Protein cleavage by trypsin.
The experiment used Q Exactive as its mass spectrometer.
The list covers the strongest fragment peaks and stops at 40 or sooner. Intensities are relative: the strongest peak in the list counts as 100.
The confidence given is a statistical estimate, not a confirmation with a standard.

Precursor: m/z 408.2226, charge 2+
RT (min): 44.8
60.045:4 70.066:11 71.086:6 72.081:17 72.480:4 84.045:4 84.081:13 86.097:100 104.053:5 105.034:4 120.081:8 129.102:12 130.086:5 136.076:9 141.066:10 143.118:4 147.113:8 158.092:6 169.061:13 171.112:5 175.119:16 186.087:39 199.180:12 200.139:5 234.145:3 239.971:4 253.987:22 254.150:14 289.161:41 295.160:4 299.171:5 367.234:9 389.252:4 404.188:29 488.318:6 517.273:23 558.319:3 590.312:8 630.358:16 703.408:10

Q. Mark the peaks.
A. imm(L/I) (86.097) | y2+ (289.161) | b2+ (186.087) | y3+ (404.188) | y4+ (517.273) | y5+ (630.358) | y1+ (175.119) | b2-NH3+ (169.061) | a2+ (158.092) | b3+ (299.171)

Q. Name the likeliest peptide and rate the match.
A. ANLLDNR (very strong)

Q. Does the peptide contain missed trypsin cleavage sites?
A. No site was missed.